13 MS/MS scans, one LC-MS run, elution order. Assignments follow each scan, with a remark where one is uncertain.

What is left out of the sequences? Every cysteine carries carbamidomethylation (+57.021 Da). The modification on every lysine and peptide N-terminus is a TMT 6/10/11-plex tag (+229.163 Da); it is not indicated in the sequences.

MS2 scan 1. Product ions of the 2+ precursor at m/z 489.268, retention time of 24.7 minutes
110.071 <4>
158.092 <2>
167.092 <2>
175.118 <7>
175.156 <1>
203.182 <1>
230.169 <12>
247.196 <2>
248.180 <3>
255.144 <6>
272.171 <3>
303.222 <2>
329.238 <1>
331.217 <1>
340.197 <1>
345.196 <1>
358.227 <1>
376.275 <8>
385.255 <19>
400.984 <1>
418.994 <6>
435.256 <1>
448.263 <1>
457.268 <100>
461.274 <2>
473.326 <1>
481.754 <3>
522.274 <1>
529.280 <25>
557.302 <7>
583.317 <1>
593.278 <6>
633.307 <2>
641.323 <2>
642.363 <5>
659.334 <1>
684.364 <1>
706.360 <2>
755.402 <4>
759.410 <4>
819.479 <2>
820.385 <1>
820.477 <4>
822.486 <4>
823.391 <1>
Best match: not identified

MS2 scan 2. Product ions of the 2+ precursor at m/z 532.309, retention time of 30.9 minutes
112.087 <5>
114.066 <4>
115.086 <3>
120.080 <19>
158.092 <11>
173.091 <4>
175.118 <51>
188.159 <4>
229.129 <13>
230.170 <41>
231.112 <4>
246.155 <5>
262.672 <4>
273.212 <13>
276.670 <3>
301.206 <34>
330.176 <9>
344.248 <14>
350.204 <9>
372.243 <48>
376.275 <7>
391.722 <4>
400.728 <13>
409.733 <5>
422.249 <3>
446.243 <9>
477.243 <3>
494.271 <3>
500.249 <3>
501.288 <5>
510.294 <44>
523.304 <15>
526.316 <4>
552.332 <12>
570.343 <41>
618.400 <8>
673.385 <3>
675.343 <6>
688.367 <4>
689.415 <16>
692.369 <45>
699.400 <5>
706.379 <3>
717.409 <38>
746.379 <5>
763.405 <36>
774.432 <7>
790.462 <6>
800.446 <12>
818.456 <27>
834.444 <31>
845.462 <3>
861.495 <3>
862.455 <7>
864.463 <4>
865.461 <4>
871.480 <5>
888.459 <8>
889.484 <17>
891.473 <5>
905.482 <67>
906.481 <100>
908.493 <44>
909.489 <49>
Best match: unknown

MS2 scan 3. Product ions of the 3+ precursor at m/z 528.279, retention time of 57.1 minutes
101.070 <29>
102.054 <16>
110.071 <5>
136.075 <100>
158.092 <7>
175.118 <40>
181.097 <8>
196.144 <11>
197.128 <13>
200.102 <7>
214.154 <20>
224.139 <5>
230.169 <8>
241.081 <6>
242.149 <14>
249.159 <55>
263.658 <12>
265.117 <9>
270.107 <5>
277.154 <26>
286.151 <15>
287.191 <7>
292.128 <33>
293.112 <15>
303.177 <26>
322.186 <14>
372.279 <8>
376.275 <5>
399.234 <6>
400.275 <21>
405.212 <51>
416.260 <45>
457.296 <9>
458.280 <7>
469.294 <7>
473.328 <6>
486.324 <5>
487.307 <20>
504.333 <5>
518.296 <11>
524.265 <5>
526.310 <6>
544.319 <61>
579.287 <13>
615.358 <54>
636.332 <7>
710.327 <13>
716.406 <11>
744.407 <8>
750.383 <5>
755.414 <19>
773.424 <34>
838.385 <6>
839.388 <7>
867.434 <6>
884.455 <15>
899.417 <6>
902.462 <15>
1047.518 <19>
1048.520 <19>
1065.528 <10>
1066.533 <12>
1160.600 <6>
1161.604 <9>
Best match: unidentified

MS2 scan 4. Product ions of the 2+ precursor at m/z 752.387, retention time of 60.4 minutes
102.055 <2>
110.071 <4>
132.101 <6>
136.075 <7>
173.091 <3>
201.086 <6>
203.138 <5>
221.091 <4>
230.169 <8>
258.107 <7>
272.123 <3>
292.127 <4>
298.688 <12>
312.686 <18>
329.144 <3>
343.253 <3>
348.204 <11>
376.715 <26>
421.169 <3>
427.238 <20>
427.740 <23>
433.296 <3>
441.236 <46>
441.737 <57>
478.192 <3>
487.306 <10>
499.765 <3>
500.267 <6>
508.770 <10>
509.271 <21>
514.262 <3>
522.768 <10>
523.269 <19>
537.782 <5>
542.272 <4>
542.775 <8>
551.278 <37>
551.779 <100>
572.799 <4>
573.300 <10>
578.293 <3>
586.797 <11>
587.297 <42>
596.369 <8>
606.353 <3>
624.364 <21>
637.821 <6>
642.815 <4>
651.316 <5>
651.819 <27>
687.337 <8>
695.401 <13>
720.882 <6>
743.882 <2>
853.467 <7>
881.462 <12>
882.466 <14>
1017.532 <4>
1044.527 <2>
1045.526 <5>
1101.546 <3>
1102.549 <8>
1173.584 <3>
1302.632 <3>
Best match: unknown

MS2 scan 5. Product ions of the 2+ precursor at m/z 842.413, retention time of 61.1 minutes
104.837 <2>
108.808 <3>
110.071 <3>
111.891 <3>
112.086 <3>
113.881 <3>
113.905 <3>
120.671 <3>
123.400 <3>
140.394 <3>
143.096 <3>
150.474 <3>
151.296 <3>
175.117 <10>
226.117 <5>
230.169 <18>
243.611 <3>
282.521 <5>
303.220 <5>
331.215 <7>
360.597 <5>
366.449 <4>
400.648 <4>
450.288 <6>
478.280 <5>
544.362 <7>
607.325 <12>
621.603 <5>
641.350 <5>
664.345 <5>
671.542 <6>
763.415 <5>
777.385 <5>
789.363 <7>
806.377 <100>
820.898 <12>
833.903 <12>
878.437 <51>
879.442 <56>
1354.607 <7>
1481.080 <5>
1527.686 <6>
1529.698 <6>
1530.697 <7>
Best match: not identified

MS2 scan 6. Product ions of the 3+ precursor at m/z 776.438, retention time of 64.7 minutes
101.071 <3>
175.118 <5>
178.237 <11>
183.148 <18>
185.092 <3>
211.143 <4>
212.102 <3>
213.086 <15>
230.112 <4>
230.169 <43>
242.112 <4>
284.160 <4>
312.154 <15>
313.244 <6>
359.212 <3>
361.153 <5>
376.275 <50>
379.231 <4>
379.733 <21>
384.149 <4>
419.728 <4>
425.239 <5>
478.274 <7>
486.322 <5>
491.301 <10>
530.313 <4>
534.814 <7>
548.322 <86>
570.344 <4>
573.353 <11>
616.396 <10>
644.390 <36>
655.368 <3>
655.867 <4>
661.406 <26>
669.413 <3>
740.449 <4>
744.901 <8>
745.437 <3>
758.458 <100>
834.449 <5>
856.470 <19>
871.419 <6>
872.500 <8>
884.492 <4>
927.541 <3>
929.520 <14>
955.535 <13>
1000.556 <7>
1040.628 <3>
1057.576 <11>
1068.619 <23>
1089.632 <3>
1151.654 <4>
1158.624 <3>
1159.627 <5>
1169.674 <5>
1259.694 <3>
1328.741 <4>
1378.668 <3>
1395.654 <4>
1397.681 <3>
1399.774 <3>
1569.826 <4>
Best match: MLARGSGPEQRTGLAVLWR [long shot]
Marked peaks: 175.118 = y1; 573.353 = y4; 644.390 = y5; 1328.741 = y11; 758.458 = b5; 379.733 = b5++; 655.867 = y11-H2O++; 740.449 = b5-H2O; 884.492 = b7-H2O; 242.112 = internal SGP; 101.071 = imm(Q); 230.169 = whole tag

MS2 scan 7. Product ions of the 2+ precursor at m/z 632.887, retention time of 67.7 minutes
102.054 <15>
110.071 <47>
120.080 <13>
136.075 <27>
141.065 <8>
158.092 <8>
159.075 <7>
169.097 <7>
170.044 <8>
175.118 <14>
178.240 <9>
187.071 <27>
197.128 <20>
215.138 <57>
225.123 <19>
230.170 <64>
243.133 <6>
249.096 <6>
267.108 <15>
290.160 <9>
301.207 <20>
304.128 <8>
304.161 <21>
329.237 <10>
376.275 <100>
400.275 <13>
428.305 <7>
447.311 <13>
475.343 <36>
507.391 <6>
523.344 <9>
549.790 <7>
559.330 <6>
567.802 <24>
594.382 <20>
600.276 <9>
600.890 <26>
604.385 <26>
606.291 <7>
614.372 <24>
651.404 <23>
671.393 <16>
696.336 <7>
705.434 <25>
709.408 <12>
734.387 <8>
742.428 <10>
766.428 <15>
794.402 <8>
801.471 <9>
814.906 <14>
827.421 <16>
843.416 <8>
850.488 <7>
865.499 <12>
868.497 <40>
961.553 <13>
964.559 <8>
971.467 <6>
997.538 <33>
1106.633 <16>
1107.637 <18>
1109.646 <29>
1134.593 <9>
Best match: VAPSSAFK [toss-up]
Marked peaks: 376.275 = y1; 523.344 = y2; 594.382 = y3; 865.499 = y6; 329.237 = b1; 400.275 = b2; 671.393 = b5; 742.428 = b6; 120.080 = imm(F); 230.170 = whole tag

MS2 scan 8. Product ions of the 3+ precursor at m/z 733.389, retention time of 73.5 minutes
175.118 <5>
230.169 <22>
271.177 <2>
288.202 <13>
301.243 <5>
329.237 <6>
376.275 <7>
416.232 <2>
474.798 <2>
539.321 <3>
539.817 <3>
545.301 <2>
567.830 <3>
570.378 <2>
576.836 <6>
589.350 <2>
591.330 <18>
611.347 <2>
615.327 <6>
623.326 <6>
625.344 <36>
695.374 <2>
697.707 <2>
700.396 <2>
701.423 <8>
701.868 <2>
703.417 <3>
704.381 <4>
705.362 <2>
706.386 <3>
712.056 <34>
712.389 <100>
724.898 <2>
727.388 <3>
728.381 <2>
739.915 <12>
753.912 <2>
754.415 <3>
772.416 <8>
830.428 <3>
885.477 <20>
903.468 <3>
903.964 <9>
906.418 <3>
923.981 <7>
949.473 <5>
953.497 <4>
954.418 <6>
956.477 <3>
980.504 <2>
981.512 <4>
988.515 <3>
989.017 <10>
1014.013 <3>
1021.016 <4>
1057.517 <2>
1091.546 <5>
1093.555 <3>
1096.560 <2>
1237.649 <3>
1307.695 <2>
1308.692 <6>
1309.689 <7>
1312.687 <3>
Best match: no reliable match

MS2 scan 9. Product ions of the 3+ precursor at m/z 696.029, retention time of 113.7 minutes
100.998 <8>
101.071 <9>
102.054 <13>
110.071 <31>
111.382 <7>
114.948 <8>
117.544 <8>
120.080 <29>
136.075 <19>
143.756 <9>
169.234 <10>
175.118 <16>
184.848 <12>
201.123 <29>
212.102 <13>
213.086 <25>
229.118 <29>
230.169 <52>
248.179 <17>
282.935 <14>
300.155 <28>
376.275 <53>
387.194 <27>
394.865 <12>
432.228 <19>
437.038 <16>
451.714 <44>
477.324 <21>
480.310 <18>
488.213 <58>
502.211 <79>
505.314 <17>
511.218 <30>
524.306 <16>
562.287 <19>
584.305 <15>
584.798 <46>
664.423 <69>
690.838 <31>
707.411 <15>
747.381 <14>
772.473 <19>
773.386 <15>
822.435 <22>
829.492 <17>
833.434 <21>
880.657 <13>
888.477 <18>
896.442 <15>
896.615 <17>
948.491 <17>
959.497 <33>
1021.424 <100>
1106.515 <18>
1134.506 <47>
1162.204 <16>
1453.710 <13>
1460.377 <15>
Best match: none found

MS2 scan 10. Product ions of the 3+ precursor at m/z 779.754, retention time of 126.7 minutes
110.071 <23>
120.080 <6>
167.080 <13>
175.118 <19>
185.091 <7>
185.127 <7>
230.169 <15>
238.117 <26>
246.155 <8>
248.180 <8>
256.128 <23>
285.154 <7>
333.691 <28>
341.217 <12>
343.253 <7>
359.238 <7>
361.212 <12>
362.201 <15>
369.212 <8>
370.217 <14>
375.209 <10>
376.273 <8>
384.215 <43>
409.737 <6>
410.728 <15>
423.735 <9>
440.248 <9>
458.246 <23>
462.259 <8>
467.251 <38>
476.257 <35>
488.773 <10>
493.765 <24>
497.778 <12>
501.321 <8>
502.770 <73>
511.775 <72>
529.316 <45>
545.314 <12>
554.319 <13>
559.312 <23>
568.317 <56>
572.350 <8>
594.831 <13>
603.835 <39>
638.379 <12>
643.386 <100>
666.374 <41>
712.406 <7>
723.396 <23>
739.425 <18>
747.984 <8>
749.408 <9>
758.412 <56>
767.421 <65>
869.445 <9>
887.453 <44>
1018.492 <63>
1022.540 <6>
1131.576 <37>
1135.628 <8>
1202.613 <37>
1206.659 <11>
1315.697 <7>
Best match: not identified

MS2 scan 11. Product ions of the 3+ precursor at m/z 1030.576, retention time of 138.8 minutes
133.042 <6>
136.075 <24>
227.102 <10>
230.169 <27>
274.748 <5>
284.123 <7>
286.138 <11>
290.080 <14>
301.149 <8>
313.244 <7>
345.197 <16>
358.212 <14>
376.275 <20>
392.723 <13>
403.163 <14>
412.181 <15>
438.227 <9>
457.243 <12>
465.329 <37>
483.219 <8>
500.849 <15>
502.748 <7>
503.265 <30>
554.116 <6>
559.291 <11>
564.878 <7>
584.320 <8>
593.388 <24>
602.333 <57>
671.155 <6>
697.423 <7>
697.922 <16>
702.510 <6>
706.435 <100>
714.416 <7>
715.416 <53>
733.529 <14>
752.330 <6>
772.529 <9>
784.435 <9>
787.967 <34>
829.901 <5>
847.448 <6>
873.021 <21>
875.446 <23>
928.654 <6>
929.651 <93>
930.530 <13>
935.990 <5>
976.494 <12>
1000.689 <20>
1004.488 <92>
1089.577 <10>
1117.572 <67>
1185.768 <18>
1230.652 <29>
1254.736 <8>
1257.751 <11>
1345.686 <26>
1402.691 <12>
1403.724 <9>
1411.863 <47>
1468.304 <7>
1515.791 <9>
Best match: no reliable match

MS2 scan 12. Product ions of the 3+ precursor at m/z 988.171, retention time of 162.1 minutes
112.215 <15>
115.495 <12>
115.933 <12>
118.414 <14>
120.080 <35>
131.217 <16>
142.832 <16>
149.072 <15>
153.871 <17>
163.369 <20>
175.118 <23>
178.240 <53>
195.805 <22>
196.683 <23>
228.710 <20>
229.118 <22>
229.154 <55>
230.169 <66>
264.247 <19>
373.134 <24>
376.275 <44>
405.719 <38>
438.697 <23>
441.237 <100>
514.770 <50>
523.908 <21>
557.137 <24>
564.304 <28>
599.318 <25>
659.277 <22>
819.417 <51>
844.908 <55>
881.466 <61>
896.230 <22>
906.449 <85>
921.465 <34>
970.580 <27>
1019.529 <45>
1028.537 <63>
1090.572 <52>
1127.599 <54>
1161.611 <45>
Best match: no peptide assigned

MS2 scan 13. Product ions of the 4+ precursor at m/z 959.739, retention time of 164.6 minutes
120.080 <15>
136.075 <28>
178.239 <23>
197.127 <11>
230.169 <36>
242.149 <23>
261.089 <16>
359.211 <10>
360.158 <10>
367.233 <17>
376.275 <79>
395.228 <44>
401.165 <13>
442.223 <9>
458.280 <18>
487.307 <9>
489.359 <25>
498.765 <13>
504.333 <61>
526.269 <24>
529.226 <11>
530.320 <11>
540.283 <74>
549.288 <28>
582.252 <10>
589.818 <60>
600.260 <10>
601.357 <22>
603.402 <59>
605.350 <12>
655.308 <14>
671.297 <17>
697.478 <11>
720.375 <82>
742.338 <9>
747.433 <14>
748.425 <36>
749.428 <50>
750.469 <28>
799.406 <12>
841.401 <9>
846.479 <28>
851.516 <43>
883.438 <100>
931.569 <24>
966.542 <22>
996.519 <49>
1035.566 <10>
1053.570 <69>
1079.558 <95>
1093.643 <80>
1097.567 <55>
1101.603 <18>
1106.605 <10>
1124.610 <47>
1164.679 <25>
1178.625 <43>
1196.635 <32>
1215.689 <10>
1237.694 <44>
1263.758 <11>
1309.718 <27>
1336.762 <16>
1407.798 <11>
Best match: unassigned

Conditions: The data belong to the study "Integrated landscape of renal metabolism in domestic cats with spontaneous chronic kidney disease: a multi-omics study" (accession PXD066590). Organism(s): Felis catus. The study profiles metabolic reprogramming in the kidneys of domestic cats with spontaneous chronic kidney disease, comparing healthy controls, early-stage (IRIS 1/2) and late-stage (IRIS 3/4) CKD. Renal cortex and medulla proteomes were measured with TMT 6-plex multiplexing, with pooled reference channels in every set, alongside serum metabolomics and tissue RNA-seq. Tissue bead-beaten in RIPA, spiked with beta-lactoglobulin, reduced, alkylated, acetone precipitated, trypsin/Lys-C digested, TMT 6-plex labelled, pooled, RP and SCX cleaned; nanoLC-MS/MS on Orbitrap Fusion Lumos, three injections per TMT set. Recorded for this sample: material: kidney cortex. The sample was digested using trypsin. These spectra were measured on Orbitrap Fusion Lumos.